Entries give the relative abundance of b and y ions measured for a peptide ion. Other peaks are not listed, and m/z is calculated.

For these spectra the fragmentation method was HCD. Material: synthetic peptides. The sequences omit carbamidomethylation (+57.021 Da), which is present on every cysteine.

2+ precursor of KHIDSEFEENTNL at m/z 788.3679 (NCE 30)
132.10 10% [y1]
246.14 92% [y2]
266.16 51% [b2]
347.19 34% [y3]
355.68 2% [b6++]
379.25 73% [b3]
429.21 9% [b7++]
461.24 10% [y4]
493.73 26% [b8++]
494.27 47% [b4]
558.25 59% [b9++]
581.30 18% [b5]
590.28 3% [y5]
615.28 90% [b10++]
665.80 83% [b11++]
710.35 67% [b6]
722.82 30% [b12++]
857.42 80% [b7]
986.46 100% [b8]
1115.50 100% [b9]
1229.54 52% [b10]
1330.59 27% [b11]

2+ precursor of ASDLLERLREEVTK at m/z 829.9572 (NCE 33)
147.11 10% [y1]
159.08 2% [b2]
248.16 12% [y2]
274.10 10% [b3]
347.23 5% [y3]
387.19 8% [b4]
476.27 5% [y4]
515.80 19% [y8++]
527.80 7% [b9++]
592.33 7% [b10++]
605.31 5% [y5]
636.87 4% [y10++]
656.85 35% [b11++]
693.41 100% [y11++]
706.38 11% [b12++]
750.92 10% [y12++]
756.90 24% [b13++]
761.42 3% [y6]
785.42 6% [b7]
874.50 6% [y7]
898.50 3% [b8]
1054.60 4% [b9]

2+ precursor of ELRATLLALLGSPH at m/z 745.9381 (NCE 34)
156.08 38% [y1]
243.13 1% [b2]
253.13 100% [y2]
340.16 6% [y3]
397.18 15% [y4]
399.24 4% [b3]
434.77 8% [b8++]
470.27 1% [b4]
491.31 5% [b9++]
510.27 8% [y5]
547.85 2% [b10++]
571.32 1% [b5]
576.36 1% [b11++]
619.88 1% [b12++]
623.35 3% [y6]
624.87 1% [y12++]
668.40 1% [b13++]
681.42 6% [y13++]
684.40 3% [b6]
694.39 3% [y7]
797.49 6% [b7]
807.47 1% [y8]
868.53 19% [b8]
920.56 1% [y9]
981.61 21% [b9]
1021.60 1% [y10]
1092.64 1% [y11]
1094.69 11% [b10]
1151.71 12% [b11]
1238.75 40% [b12]
1335.80 1% [b13]

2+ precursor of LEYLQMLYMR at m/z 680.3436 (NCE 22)
175.12 25% [y1]
243.13 70% [b2]
406.20 27% [b3]
469.22 21% [y3]
559.28 22% [y8++]
713.35 31% [y5]
841.41 66% [y6]
1117.55 100% [y8]

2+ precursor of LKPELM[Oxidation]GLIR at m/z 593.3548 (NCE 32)
175.12 7% [y1]
242.19 20% [b2]
288.20 2% [y2]
359.72 1% [y6++]
458.31 5% [y4]
472.77 99% [y8++]
536.81 14% [y9++]
605.34 5% [y5]
718.43 15% [y6]
728.40 1% [b6]
847.47 9% [y7]
944.52 100% [y8]

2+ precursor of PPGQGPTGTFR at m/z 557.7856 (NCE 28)
175.12 6% [y1]
195.11 3% [b2]
252.13 2% [b3]
322.19 1% [y2]
339.68 1% [y6++]
368.19 1% [y7++]
380.19 6% [b4]
432.22 2% [y8++]
437.21 2% [b5]
460.73 1% [y9++]
480.26 2% [y4]
509.26 100% [y10++]
581.30 1% [y5]
635.31 1% [b7]
678.36 6% [y6]
692.34 1% [b8]
735.38 12% [y7]
793.38 2% [b9]
863.44 2% [y8]
920.46 9% [y9]
940.45 3% [b10]
1017.51 12% [y10]

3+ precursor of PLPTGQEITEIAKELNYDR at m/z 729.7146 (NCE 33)
175.12 22% [y1]
211.14 45% [b2]
290.15 3% [y2]
308.20 2% [b3]
409.24 1% [b4]
453.21 5% [y3]
469.24 7% [y7++]
504.76 5% [y8++]
561.30 5% [y9++]
567.25 10% [y4]
594.32 1% [b6]
625.82 2% [y10++]
676.35 8% [y11++]
680.34 20% [y5]
723.37 2% [b7]
732.89 8% [y12++]
797.41 12% [y13++]
809.38 26% [y6]
836.45 1% [b8]
861.44 5% [y14++]
889.95 41% [y15++]
937.47 24% [y7]
940.47 35% [y16++]
989.00 100% [y17++]
1008.51 26% [y8]
1045.54 5% [y18++]
1121.59 10% [y9]
1250.64 9% [y10]
1351.69 20% [y11]
1464.77 7% [y12]
1593.81 3% [y13]

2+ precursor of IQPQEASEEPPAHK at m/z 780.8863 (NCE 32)
147.11 3% [y1]
242.15 29% [b2]
284.17 11% [y2]
355.21 2% [y3]
452.26 8% [y4]
547.76 1% [y10++]
549.31 98% [y5]
611.79 6% [y11++]
660.31 100% [y12++]
667.34 1% [b6]
678.36 9% [y6]
724.34 1% [y13++]
807.40 7% [y7]
894.43 26% [y8]
965.47 29% [y9]
1012.46 1% [b9]
1094.51 35% [y10]
1206.56 1% [b11]
1222.57 5% [y11]
1319.62 66% [y12]

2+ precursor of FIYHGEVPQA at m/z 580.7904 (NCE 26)
218.11 5% [y2]
261.16 2% [b2]
315.17 47% [y3]
374.18 1% [b6++]
414.23 1% [y4]
423.71 2% [b7++]
472.24 15% [b8++]
536.27 5% [b9++]
561.28 4% [b4]
618.30 2% [b5]
747.35 21% [b6]
846.41 100% [b7]
900.42 2% [y8]
943.47 4% [b8]
1071.53 2% [b9]